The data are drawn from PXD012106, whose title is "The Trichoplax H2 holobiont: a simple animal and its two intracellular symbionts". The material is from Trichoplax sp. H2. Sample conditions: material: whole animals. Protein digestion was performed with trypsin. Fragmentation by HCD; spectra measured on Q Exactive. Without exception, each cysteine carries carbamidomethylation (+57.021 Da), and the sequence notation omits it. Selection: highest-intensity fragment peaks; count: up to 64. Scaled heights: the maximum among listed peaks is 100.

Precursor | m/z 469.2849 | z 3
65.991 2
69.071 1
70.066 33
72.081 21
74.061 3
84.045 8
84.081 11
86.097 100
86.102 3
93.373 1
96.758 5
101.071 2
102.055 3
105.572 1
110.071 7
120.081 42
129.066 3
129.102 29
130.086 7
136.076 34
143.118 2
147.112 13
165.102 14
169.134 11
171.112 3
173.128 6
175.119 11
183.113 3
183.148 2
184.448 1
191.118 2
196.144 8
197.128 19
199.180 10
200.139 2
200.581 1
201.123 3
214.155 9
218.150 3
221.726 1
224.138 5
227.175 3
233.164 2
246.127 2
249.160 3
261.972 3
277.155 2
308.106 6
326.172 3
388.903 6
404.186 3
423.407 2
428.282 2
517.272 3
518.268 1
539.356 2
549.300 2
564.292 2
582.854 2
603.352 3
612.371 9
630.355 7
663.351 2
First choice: QLPVEVKPSPLAK
How sure: 0.90
Monoisotopic mass: 1404.8341 Da; Matched intensity: 60%; Bond coverage: 5 of 12; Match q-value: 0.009; Protein: non-specific serine/threonine protein kinase (TRIADDRAFT_52215, B3RM32); Position in protein: 116-128; Observed mass: 1404.833 Da; Stretches of unproven order: Q1-L2, P3-K7, P8-S9, P10-L11
Peak labels: immonium L/I 86.097; immonium P 70.066; y1-H2O 129.102; immonium V 72.081; internal-PV 197.128; y1 147.112; immonium K-NH3 84.081; internal-PV-CO 169.134; y6 612.371; a2 214.155; immonium E-H2O 84.045; y1-NH3 130.086; y11^3 388.903; b2-H2O 224.138; y1^2 74.061; y5-H2O^2 249.160; y2 218.150; internal-PVE 326.172; immonium E 102.055; y2-NH3 201.123; y2-H2O 200.139; b5-H2O 549.300; y4 428.282; a1 101.071; y11^2 582.854